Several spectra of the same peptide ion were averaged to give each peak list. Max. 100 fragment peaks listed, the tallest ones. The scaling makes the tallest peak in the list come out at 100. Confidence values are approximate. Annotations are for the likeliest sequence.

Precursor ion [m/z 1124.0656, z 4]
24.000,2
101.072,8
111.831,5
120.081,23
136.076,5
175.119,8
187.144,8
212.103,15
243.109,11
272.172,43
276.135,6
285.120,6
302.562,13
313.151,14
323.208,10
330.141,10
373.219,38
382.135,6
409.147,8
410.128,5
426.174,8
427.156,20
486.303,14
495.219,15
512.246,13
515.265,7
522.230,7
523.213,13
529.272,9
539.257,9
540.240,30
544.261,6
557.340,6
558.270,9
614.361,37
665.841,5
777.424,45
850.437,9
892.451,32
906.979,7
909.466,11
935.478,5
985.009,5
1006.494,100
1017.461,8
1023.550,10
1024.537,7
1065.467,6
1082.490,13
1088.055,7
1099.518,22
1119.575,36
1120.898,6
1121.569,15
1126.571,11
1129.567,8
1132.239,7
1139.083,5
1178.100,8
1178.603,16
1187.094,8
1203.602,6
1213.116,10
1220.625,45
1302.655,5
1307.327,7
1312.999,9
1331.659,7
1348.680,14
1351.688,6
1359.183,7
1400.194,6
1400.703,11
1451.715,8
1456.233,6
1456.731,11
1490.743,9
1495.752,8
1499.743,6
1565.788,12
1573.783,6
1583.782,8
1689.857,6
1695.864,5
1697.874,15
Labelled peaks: 175.119 [y1 +R]; 272.172 [y2 +P]; 373.219 [y3 +T]; 486.303 [y4 +L]; 557.340 [y5 +A]; 614.361 [y6 +G]; 777.424 [y7 +Y]; 892.451 [y8 +D]; 1006.494 [y9 +N]; 1119.575 [y10 +I]; 1220.625 [y11 +T]; 1348.680 [y12 +Q]; 1495.752 [y13 +F]; 1695.864 [y15 +IS]; 1187.094 [y22(2+)]; 1697.874 [y32(2+)]; 1132.239 [y32(3+)]; 243.109 [b3 +AGN]; 330.141 [b4 +S]; 1099.518 [b11]; 1178.100 [b23(2+)]; 1456.233 [b29(2+)]; 1499.743 [b30(2+) +S]; 1203.602 [y11-NH3]; 1331.659 [y12-NH3]; 665.841 [y12-H2O(2+)]; 1129.567 [y21-H2O(2+)]; 426.174 [b5-H2O]; 427.156 [b5-NH3]; 539.257 [b6-H2O]; 540.240 [b6-NH3]; 1082.490 [b11-NH3]; 1490.743 [b30-H2O(2+)]; 101.072 [a2]; 212.103 [internal-PN]; 276.135 [internal-FQ]; 313.151 [internal-PNT]; 323.208 [internal-PPK]; 120.081 [immonium F]; 136.076 [immonium Y]; 1178.603 [b23(2+)+i]; 1456.731 [b29(2+)+i]
Candidates:
1. AGNSNLPNTMVPPKGEVSVDIPHAVTGDISFQTINDYGALTPR (high)
Chemical formula: C196H310N54O65S; Calculated mass: 4492.2333 Da

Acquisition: The sample is from Escherichia coli. Fragmentation used: HCD.